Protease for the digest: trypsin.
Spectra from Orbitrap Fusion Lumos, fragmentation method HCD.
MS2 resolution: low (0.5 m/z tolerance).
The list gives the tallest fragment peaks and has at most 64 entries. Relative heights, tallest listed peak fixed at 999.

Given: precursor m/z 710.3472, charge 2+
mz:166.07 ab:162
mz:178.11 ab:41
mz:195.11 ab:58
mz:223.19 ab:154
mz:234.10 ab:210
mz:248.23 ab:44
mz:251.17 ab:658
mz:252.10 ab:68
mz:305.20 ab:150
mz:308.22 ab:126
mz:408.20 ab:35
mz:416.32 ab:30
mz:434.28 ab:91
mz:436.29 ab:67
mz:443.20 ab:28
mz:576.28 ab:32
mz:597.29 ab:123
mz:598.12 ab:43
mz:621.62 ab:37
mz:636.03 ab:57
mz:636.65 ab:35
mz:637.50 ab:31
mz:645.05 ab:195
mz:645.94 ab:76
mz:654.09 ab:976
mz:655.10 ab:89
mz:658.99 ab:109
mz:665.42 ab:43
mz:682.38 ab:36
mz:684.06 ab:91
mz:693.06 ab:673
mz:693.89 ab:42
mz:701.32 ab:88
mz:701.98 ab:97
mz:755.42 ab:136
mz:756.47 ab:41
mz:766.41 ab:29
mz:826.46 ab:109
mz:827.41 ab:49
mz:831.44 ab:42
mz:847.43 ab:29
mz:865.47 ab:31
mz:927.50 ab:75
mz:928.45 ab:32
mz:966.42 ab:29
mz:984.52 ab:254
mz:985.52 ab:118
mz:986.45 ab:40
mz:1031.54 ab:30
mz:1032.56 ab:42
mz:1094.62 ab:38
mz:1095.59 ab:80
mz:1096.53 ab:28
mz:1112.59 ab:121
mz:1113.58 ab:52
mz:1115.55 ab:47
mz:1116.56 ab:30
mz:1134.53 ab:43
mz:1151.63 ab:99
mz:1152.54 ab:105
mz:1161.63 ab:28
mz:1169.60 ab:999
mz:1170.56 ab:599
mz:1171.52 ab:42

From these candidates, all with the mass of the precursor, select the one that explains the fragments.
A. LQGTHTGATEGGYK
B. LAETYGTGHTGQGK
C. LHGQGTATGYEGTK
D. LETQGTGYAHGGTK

C: LHGQGTATGYEGTK. Matched b and y ions by option: 4 for A, 4 for B, 19 for C and 5 for D.

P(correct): 99%
Assignments: {"y2": 248.23, "y3": 305.20, "y4": 434.28, "y5": 597.29, "y7": 755.42, "y8": 826.46, "y9": 927.50, "y10": 984.52, "y11": 1112.59, "y12": 1169.60, "y13++": 654.09, "b2": 251.17, "b3": 308.22, "b4": 436.29, "b7": 665.42, "b8": 766.41, "b11": 1115.55, "y4-H2O": 416.32, "y10-H2O": 966.42, "y11-H2O": 1094.62, "y11-NH3": 1095.59, "y12-H2O": 1151.63, "y12-NH3": 1152.54, "y13-H2O++": 645.05, "a2": 223.19, "a4": 408.20, "prec-H2O++": 701.32, "y5 isotope": 598.12, "y7 isotope": 756.47, "y8 isotope": 827.41, "y9 isotope": 928.45, "y10 isotope": 985.52, "y11-NH3 isotope": 1096.53, "y11 isotope": 1113.58, "b11 isotope": 1116.56, "y12 isotope": 1170.56}